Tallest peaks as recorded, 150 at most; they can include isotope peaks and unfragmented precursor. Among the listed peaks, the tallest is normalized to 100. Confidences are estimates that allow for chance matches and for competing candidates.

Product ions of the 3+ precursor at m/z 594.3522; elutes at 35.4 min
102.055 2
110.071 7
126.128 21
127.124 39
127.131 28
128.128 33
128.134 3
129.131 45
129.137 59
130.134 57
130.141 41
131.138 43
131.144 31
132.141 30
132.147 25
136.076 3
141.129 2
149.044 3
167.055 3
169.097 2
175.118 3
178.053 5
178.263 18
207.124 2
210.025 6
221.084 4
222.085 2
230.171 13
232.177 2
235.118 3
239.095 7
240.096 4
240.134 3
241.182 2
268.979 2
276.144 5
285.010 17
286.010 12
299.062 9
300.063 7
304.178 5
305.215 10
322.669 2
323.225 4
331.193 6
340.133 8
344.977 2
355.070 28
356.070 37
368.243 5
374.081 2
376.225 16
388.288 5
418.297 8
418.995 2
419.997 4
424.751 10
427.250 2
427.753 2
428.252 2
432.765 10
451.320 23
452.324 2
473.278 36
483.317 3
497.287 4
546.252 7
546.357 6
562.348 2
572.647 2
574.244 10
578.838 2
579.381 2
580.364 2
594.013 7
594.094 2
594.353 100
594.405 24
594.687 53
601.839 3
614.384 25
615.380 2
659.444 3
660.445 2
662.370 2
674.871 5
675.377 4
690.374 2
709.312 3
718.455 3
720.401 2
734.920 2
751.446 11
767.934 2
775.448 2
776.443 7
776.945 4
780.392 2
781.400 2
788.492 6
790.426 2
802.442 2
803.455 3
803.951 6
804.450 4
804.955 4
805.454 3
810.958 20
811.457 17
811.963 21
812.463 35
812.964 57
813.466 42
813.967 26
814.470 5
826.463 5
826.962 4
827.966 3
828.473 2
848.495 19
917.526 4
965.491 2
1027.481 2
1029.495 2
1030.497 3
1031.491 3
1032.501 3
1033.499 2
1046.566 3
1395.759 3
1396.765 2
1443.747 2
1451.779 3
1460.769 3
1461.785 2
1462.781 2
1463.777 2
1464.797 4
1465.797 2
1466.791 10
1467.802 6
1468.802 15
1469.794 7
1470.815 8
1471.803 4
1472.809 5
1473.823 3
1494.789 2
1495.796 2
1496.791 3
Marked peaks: 451.320 -> y1 +K[+304.2071], 579.381 -> y2 +Q, 368.243 -> y3 2+ +R, 432.765 -> y4 2+ +E, 497.287 -> y5 2+ +E, 418.297 -> b1 +[+304.2071]-L, 546.357 -> b2 +Q, 659.444 -> b3 +L, 917.526 -> b5 +EE, 1046.566 -> b6 +E, 601.839 -> b7 2+ +R, 562.348 -> y2-NH3, 718.455 -> y3-NH3, 594.353 -> precursor 3+, 102.055 -> immonium E, 305.215 -> intact tag, 126.128 -> reporter, 127.124 -> reporter, 127.131 -> reporter, 128.128 -> reporter, 128.134 -> reporter, 129.131 -> reporter, 129.137 -> reporter, 130.134 -> reporter, 130.141 -> reporter, 131.138 -> reporter, 131.144 -> reporter, 132.141 -> reporter, 132.147 -> reporter, 452.324 -> y1 13C, 594.687 -> precursor 3+ 13C, 660.445 -> b3 13C
Peptide: [+304.2071]-LQLEEERQK[+304.2071], high
Modifications: a TMTpro tag on the N-terminus and a TMTpro tag on K9 | Calculated mass: 1780.0340 Da | Mass error: +0.4 ppm | Intensity explained: 45% | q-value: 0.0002 | Source protein: Leucine-rich repeat flightless-interacting protein 2 (Lrrfip2, Q91WK0) | Neutral mass: 1780.035 Da

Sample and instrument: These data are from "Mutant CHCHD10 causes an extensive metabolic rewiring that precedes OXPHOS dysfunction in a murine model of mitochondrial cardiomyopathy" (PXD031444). The sample comes from Mus musculus. Sample conditions: material: heart. Cleavage enzyme: trypsin. Recorded with HCD fragmentation (instrument: Orbitrap Fusion Lumos).